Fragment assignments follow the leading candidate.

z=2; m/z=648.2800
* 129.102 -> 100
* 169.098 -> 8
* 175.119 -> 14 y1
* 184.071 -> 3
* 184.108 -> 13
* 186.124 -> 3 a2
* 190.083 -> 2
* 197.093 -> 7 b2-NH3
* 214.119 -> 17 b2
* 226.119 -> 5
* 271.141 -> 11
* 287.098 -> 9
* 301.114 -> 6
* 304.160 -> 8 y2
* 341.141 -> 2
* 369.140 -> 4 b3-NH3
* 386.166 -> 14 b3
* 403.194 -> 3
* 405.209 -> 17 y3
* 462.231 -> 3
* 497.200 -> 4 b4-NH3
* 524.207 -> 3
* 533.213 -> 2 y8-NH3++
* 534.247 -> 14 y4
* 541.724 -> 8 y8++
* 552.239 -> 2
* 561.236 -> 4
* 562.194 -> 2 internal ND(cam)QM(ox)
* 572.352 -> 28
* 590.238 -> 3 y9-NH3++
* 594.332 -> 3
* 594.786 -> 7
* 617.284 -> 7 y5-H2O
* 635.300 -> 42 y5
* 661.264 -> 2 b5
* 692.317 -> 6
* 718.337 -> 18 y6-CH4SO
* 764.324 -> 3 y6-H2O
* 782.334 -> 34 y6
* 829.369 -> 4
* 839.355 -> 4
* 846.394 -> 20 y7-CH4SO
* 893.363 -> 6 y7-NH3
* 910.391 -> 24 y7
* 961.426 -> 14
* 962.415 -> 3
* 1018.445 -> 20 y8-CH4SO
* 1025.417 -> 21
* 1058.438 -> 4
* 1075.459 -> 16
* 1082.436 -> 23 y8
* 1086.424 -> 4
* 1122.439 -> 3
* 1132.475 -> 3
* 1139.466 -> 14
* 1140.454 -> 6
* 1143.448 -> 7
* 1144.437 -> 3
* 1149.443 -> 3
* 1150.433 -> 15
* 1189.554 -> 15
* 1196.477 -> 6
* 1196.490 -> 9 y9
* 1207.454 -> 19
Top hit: VND(cam)QM(ox)TETER
Assignment confidence: 65%
Could also be: (cam)-VNDQM(ox)TETER (5%)
The fragments leave the site open.
Neutral mass: 1294.545 Da

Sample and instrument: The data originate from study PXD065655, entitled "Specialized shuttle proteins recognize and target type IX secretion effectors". Organism of origin: Flavobacterium johnsoniae. The digesting enzyme was trypsin. The experiment used Q Exactive Plus as its mass spectrometer. The peak lists were processed by MaxQuant, which moves fragments of known charge to their 1+ m/z.